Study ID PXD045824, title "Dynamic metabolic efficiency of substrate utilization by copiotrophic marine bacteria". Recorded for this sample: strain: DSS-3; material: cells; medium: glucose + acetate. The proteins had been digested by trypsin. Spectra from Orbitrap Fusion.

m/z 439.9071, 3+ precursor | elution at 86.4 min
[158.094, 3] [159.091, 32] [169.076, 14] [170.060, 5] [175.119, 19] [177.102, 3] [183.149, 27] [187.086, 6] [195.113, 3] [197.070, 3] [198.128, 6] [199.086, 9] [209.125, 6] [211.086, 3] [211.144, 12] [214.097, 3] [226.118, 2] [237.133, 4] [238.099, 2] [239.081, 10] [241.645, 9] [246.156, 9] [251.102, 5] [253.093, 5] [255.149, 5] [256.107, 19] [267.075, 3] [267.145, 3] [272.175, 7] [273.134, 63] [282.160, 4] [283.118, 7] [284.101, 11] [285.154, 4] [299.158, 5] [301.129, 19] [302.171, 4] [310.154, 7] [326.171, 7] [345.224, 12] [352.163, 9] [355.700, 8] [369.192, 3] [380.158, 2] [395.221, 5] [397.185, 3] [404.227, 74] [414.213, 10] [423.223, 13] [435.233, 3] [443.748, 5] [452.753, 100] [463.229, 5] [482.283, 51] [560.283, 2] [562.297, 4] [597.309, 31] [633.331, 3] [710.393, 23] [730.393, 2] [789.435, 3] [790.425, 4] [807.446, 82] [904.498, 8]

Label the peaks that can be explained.
mz,ion
175.12,y1
246.16,y2
345.22,y3
482.28,y4
241.65,y4²⁺
597.31,y5
299.16,y5²⁺
710.39,y6
355.70,y6²⁺
807.45,y7
404.23,y7²⁺
904.50,y8
452.75,y8²⁺
302.17,y8³⁺
301.13,b2
414.21,b3
158.09,y1-NH3
789.44,y7-H2O
790.43,y7-NH3
395.22,y7-H2O²⁺
443.75,y8-H2O²⁺
283.12,b2-H2O
284.10,b2-NH3
397.19,b3-NH3
273.13,a2
183.15,internal LP-CO
195.11,internal PP
211.14,internal LP
237.13,internal HV
253.09,internal DH
326.17,internal PLD
352.16,internal DHV
423.22,internal PPLD
463.23,internal PLDH
560.28,internal PPLDH
562.30,internal PLDHV
633.33,internal PLDHVA
159.09,Imm-W

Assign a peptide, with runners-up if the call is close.
NWLPPLDHVAR (prob. 0.99)